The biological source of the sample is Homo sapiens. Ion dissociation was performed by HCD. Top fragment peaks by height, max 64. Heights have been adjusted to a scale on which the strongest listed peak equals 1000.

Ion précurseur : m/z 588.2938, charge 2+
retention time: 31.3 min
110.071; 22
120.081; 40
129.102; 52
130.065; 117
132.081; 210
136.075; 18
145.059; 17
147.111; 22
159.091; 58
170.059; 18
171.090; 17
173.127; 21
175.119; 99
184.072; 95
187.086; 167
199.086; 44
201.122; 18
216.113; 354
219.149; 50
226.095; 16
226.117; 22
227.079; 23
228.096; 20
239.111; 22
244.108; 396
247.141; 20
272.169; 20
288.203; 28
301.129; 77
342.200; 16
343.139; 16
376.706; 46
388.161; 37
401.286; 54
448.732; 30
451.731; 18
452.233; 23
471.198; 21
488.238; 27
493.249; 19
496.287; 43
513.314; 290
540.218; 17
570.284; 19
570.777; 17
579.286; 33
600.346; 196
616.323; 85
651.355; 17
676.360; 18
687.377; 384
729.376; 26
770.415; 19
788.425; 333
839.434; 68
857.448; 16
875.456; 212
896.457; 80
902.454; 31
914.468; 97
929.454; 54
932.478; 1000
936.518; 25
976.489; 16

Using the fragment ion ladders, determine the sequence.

The 2+ precursor ion, m/z 588.2938, has neutral mass 1174.573 Da.

y series from the C-terminal end, starting value H2O + H+ (19.018):
y1 175.119: +156.101 = R
y2 288.203: +113.084 = L/I
y4 513.314: +225.111 = a gap (could be P + Q, in either order)
y5 600.346: +87.032 = S
y6 687.377: +87.031 = S
y7 788.425: +101.048 = T
y8 875.456: +87.031 = S
y9 932.478: +57.022 = G
Spacing between the final y ion and MH+: 243.10 = a gap (could be D + K, or D + Q, or E + N, or G + W, in either order)

b series | from N-terminus | start H+ (1.007):
b2 244.108: +243.101 = a gap (could be D + Q, or E + N, or G + W, in either order)
b3 301.129: +57.021 = G
b4 388.161: +87.032 = S

So far the sequence reads <243.101>GSTSS<225.111>LR, with masses in place of the unread parts. Each L may be isoleucine.

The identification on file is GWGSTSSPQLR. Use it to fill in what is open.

The gap of 243.101 is GW, calculated 243.101.
The gap of 225.111 is PQ, calculated 225.111.
Peptide mass: 1174.573 Da (calculated).

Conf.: 0.99
Fragment annotation:
m/z 145.06: internal GS
m/z 159.09: imm. W
m/z 175.12: y1
m/z 216.11: a2
m/z 226.10: b2-H2O
m/z 226.12: internal PQ
m/z 244.11: b2
m/z 288.20: y2
m/z 301.13: b3
m/z 388.16: b4
m/z 471.20: b5-H2O
m/z 496.29: y4-NH3
m/z 513.31: y4
m/z 579.29: prec-H2O^2
m/z 600.35: y5
m/z 687.38: y6
m/z 770.42: y7-H2O
m/z 788.43: y7
m/z 857.45: y8-H2O
m/z 875.46: y8
m/z 914.47: y9-H2O
m/z 932.48: y9